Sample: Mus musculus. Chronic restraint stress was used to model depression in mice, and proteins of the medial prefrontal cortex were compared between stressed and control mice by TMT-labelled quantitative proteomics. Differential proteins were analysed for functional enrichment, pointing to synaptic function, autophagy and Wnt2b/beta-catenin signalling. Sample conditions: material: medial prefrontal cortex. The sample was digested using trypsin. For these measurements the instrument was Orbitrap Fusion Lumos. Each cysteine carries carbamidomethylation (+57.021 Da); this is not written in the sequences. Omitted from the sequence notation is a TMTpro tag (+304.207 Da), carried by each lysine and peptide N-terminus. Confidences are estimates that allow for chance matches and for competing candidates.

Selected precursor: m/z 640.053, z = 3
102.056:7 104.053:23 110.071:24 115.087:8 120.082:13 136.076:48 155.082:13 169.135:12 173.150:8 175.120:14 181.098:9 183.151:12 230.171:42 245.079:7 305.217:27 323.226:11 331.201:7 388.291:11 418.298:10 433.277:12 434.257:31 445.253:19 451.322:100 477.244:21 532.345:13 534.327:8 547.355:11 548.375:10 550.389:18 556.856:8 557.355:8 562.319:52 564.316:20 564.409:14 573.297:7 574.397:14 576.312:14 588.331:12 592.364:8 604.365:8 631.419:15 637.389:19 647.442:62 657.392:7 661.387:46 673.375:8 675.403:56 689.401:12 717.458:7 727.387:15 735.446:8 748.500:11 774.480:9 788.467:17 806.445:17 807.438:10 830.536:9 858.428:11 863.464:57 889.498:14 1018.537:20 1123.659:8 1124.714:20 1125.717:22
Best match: EQIMGPPITPVK
Conf.: 0.99
Alternative assignments: none in contention
Modifications: only the fixed ones | Calculated mass: 1917.1255 Da | Share of listed intensity explained: 41% | Bond coverage: 9 of 11 | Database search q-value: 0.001 | Source protein: Deoxynucleoside triphosphate triphosphohydrolase SAMHD1 (Samhd1, Q60710) | Residues: 302-313 | Organism: Mus musculus | Stretches of unproven order: P6-I8
Peak assignments: 451.322 -> y1 +K, 550.389 -> y2 +V, 647.442 -> y3 +P, 748.500 -> y4 +T, 556.856 -> y8^2+, 434.257 -> b1 +E, 562.319 -> b2 +Q, 675.403 -> b3 +I, 806.445 -> b4 +M, 863.464 -> b5 +G, 657.392 -> b3-H2O, 534.327 -> a2, 102.056 -> imm E, 104.053 -> imm M, 305.217 -> tag ion, 557.355 -> y8^2+ isotope